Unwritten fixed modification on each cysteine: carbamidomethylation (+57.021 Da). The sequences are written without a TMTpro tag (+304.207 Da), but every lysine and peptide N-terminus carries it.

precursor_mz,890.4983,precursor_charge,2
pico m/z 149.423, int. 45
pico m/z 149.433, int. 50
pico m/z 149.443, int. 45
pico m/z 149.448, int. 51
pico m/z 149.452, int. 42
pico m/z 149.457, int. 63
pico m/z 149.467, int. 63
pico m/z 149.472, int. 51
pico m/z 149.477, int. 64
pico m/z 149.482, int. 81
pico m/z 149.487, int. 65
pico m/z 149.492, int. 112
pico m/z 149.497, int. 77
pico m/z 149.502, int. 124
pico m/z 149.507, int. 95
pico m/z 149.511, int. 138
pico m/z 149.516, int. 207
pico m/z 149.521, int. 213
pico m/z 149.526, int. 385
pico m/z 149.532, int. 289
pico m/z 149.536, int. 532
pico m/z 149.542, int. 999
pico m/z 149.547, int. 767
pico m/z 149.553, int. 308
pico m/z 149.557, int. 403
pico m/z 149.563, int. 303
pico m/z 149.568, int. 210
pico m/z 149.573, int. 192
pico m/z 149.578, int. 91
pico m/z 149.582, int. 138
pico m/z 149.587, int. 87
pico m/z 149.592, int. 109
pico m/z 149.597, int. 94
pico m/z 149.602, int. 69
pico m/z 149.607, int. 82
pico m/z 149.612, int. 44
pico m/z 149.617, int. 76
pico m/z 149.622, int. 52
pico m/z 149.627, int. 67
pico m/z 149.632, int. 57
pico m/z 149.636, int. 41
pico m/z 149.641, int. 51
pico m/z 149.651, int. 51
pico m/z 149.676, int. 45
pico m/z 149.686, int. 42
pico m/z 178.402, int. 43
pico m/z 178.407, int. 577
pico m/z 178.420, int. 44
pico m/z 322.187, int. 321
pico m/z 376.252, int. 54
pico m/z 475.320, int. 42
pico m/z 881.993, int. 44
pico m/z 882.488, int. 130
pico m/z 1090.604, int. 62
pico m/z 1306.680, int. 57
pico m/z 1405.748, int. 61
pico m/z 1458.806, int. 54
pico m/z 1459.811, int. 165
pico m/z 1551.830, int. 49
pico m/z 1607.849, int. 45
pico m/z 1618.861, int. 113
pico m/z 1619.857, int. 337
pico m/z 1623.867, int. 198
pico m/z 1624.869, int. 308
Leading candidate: AVSEGYKDFR, 90%
Mods: only the fixed ones | Chemical formula: C68[13C]14H128N16[15N]4O23 | Calculated mass: 1778.9812 Da | Precursor error: +0.5 ppm | Backbone bonds with an ion: 3 of 9 | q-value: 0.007 | Protein's organism: Homo sapiens | Measured neutral mass: 1778.982 Da
Peak annotations:
322.187: y2
376.252: b1
475.320: b2
1458.806: b8
881.993: precursor-17(2+)

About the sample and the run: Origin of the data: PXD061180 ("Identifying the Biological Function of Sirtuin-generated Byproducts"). Species sampled: Homo sapiens. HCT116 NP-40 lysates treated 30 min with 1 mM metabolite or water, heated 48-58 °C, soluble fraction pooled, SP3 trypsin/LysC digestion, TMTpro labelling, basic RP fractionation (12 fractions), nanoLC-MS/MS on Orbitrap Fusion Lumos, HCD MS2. Recorded for this sample: strain: HCT116; material: cell lysate; extract: soluble fraction after 48-58 °C heat gradient; multiplexed treatments: water control, O-acetyl-ADP-ribose, ADP-ribose, nicotinamide, NAD, AMP (1 mM each). The proteins were cleaved with trypsin. For these measurements the instrument was Orbitrap Fusion Lumos and fragmentation was done by HCD.